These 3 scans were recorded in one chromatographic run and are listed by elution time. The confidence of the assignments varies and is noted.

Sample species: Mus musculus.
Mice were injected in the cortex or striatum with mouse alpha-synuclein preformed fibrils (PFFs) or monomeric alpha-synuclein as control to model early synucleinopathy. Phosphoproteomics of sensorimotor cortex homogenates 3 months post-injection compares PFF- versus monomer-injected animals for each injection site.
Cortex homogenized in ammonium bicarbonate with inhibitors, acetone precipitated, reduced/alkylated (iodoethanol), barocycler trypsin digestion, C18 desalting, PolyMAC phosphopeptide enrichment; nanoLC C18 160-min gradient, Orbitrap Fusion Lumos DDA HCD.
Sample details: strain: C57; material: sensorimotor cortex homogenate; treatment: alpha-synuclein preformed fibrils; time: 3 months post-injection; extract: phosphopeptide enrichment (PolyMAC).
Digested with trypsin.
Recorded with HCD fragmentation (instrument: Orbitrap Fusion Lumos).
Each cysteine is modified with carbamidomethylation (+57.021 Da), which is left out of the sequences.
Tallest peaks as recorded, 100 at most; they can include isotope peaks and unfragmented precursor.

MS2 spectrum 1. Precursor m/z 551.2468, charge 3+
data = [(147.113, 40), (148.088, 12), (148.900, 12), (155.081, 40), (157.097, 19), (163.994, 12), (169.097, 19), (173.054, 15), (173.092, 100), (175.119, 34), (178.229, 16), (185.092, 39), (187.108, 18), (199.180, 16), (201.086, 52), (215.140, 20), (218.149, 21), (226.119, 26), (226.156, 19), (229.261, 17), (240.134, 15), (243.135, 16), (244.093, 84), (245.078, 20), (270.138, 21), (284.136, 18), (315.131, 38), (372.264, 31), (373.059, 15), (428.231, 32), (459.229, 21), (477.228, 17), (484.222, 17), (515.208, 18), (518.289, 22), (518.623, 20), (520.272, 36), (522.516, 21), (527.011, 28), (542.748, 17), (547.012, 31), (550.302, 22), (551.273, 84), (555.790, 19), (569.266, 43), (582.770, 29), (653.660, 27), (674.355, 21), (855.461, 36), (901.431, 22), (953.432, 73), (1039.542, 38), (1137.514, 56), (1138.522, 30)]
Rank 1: AEDGAAPSPSSET[+79.9663]PKK
Confidence: toss-up
Other candidates: AEDGAAPSPSS[+79.9663]ETPKK - long shot; AEDGAAPSPS[+79.9663]SETPKK - long shot
The fragments leave the site open.
Observed mass: 1650.719 Da
Ions assigned under the best match: y1 (147.113) | int PS-CO (157.097) | int AP (169.097) | int DG (173.054) | a2 (173.092) | int PS (185.092) | b2 (201.086) | int PK (226.156) | int AAP (240.134) | int DGA (244.093) | int ED (245.078) | int DGAA (315.131) | y3 (372.264) | y8-H3PO4++ (428.231) | y8++ (477.228) | b6 (515.208) | y10-H3PO4++ (520.272) | y11-H3PO4++ (555.790) | y10++ (569.266) | y8-H3PO4 (855.461) | y8 (953.432) | y10-H3PO4 (1039.542) | y10 (1137.514) | y10 iso1 (1138.522)

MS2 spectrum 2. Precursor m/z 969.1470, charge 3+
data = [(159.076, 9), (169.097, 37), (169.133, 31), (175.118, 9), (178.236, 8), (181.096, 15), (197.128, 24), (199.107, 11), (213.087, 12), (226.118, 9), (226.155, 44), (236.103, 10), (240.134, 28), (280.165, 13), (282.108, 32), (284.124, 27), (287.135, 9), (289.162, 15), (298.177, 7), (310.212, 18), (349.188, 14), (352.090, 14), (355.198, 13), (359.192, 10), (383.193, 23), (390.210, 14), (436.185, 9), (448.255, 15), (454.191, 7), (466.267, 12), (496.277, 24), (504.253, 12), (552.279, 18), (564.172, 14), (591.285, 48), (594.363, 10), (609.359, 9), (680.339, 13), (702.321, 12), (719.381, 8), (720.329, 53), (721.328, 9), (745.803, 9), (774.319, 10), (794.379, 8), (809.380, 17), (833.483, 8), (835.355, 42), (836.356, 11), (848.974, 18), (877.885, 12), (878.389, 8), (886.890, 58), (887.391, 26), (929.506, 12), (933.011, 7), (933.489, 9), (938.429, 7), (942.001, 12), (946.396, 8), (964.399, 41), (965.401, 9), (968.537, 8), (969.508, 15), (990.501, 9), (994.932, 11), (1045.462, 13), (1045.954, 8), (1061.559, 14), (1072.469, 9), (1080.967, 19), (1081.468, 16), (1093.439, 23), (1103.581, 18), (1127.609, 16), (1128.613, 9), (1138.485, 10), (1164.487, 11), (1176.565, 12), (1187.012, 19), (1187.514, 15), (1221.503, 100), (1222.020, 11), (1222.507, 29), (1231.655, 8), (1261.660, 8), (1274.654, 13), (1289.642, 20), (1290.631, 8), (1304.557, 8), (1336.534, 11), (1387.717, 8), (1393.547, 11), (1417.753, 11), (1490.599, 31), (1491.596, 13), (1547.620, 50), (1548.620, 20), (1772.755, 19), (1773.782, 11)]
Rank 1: TGQAGSLSGSPKPFS[+79.9663]PQAPTPIMTKPDK
Confidence: long shot
Other candidates: TGQAGS[+79.9663]LSGSPKPFSPQAPTPIMTKPDK - long shot; TGQAGSLSGS[+79.9663]PKPFSPQAPTPIMTKPDK - long shot; TGQAGSLS[+79.9663]GSPKPFSPQAPTPIMTKPDK - long shot
The fragments leave the site open.
Observed mass: 2904.419 Da
Ions assigned under the best match: b2 (159.076) | b3 (287.135) | y3 (359.192) | y6 (719.381) | y8 (929.506) | y17-H3PO4++ (933.011) | b19++ (938.429) | y10 (1127.609) | y10 iso1 (1128.613) | y24++ (1274.654)

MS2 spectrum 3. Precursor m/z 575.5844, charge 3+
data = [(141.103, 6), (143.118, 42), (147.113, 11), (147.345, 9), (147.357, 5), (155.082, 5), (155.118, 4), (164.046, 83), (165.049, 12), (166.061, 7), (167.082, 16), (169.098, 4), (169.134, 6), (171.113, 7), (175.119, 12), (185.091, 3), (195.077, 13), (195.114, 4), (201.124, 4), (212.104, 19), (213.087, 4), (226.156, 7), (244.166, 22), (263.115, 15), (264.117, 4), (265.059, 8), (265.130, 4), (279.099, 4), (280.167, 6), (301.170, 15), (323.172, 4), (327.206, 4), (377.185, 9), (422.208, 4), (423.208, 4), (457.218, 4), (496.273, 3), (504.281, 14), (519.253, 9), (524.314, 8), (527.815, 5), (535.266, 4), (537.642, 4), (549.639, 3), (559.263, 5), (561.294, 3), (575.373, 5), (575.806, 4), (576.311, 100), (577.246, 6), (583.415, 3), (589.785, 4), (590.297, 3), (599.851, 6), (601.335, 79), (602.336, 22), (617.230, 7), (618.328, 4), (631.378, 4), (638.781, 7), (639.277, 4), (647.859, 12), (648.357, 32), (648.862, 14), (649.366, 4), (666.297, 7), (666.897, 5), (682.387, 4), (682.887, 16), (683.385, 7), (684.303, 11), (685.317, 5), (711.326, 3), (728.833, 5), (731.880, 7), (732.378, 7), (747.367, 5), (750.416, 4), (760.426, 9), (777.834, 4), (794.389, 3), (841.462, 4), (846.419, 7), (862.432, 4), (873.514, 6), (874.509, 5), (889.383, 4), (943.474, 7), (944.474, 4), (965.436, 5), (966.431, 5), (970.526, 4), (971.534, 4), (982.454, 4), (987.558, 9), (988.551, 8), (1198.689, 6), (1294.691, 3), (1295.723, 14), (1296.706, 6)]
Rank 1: EVS[+79.9663]PMSAPNMPSIER
Confidence: likely
Other candidates: EVSPMS[+79.9663]APNMPSIER - long shot
The fragments leave the site open.
Observed mass: 1723.731 Da
Ions assigned under the best match: y1 (175.119) | a2 (201.124) | y5++ (301.170) | y4 (504.281) | y5 (601.335) | y5 iso1 (602.336) | b7-H3PO4 (684.303) | y6 (732.378) | y7 (846.419) | y8 (943.474) | y8 iso1 (944.474)